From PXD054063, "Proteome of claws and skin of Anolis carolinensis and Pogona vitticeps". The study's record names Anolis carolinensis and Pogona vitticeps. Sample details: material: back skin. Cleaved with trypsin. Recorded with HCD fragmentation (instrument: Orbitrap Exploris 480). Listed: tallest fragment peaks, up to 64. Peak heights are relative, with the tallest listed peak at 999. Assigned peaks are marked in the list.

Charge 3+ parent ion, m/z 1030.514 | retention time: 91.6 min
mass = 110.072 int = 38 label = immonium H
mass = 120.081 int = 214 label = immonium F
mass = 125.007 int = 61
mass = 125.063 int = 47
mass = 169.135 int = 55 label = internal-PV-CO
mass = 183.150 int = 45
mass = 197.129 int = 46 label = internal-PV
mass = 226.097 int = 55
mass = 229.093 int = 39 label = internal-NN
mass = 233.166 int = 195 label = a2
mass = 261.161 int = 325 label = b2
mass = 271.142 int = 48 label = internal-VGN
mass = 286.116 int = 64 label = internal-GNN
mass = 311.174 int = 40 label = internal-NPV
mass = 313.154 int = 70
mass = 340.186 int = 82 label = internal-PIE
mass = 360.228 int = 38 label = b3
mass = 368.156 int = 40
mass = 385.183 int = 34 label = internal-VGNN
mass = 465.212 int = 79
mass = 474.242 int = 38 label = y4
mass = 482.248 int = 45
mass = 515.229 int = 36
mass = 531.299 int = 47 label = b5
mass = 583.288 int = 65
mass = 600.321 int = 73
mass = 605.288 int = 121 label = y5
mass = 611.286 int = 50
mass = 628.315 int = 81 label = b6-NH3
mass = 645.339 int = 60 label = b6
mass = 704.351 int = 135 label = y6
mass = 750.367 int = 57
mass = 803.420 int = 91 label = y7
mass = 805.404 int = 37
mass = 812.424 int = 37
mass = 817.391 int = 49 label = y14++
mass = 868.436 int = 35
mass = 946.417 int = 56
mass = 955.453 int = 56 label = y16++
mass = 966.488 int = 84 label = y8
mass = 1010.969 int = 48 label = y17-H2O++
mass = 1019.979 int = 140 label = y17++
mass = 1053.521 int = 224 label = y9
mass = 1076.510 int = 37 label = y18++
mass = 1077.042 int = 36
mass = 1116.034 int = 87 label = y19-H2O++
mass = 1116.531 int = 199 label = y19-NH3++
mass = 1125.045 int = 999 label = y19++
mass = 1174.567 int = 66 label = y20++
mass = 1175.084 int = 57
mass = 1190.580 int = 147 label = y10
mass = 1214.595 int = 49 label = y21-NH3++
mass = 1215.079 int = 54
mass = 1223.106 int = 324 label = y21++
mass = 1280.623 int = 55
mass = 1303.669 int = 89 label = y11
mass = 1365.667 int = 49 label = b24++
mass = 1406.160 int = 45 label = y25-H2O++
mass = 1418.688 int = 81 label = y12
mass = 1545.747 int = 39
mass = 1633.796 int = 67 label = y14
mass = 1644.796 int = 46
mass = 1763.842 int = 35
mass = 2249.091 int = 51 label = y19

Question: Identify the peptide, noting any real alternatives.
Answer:
  IFVGNNPVPIEFENTDLHSYVVMNQGR: 99%